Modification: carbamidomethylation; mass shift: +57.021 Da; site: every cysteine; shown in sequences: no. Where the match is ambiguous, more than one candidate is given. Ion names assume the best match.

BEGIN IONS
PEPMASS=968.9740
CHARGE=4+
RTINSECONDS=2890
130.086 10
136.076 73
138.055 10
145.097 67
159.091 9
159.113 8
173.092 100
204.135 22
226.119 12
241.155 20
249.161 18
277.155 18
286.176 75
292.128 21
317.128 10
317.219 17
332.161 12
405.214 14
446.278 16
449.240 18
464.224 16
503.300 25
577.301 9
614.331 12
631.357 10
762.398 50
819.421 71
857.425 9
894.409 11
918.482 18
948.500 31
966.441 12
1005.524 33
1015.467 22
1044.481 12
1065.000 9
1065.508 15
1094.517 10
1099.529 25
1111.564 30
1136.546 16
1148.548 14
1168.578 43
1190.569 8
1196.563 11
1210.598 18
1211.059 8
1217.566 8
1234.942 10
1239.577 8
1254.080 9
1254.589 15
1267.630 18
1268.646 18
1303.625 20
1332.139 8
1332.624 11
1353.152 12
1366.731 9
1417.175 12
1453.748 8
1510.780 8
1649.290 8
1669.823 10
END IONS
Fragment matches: nothing assigned
Call: not identified

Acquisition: The sample comes from Mus musculus. The proteins underwent trypsin digestion. Instrument: Q Exactive; fragmentation: HCD.